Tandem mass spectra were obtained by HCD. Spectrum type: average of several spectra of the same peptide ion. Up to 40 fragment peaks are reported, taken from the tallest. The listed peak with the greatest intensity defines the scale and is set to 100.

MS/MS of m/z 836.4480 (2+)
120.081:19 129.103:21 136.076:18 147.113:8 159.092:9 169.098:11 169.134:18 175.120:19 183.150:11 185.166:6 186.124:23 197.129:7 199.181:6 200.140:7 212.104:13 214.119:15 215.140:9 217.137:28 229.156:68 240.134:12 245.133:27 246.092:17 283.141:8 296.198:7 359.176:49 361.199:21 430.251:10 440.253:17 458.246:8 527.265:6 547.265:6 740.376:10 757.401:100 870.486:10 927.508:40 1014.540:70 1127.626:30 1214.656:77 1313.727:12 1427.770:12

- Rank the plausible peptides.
  IMNVSLSGIPLGEWR, 99%

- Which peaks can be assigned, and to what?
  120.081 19 ?
129.103 21 ?
136.076 18 ?
147.113 8 ?
159.092 9 imm W
169.098 11 ?
169.134 18 ?
175.120 19 y_1
183.150 11 ?
185.166 6 ?
186.124 23 int NV-CO
197.129 7 ?
199.181 6 ?
200.140 7 ?
212.104 13 ?
214.119 15 int NV
215.140 9 ?
217.137 28 a_2
229.156 68 ?
240.134 12 ?
245.133 27 b_2
246.092 17 int MN
283.141 8 ?
296.198 7 ?
359.176 49 b_3
361.199 21 y_2
430.251 10 a_4
440.253 17 ?
458.246 8 b_4
527.265 6 b_5-H2O
547.265 6 y_4
740.376 10 y_6-NH3
757.401 100 y_6
870.486 10 y_7
927.508 40 y_8
1014.540 70 y_9
1127.626 30 y_10
1214.656 77 y_11
1313.727 12 y_12
1427.770 12 y_13